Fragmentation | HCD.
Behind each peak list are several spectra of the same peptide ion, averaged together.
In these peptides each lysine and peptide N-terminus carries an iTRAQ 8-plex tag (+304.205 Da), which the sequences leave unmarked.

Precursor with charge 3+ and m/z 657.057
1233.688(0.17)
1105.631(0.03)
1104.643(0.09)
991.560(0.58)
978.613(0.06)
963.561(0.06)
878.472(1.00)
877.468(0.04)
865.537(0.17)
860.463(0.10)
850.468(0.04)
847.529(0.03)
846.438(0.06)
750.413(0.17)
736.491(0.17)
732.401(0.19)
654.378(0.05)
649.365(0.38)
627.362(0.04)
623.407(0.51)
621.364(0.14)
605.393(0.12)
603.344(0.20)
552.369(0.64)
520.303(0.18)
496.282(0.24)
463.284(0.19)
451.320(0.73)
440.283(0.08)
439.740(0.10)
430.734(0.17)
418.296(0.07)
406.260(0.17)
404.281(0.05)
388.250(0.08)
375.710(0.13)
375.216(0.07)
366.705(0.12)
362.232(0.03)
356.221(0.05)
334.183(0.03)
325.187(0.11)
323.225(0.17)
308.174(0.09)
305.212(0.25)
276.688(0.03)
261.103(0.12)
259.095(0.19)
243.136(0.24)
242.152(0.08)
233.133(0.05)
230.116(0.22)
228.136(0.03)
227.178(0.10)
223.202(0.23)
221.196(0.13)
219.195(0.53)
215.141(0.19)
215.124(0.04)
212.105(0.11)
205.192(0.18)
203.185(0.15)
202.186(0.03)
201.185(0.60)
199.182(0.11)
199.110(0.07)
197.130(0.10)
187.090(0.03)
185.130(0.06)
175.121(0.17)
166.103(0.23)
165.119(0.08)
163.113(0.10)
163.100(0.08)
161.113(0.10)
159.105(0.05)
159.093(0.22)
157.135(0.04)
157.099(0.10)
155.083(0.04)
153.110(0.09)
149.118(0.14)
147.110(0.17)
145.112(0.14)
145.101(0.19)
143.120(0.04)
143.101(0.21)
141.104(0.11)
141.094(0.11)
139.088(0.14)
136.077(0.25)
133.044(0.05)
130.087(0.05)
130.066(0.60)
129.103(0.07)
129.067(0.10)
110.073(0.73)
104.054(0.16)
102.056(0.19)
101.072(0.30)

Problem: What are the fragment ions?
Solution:
451.32	y1 +K
552.37	y2 +T
276.69	y2++
623.41	y3 +A
736.49	y4 +L
865.54	y5 +E
978.61	y6 +I
406.26	b1 +T
463.28	b2 +G
649.37	b3 +W
750.41	b4 +T
878.47	b5 +Q
991.56	b6 +L
1104.64	b7 +I
1233.69	b8 +E
605.39	y3-H2O
847.53	y5-H2O
732.40	b4-H2O
860.46	b5-H2O
621.36	a3
850.47	a5
963.56	a6
356.22	int. LIE
101.07	Imm-Q
102.06	Imm-E
159.09	Imm-W
305.21	cleaved tag
1105.63	b7 isotope

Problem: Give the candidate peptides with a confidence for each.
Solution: TGWTQLIELATK
Estimated probability: 99%

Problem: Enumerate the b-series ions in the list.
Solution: b1, b2, b3, b4, b5, b6, b7 and b8.

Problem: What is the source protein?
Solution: Isochorismate synthase MenF (menF, P38051), residues 170 to 181.

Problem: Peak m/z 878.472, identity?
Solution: m/z 878.472 = b5; the first 5 residues (TGWTQ), charge 1+.

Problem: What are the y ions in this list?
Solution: y1, y2, y3, y4, y5 and y6.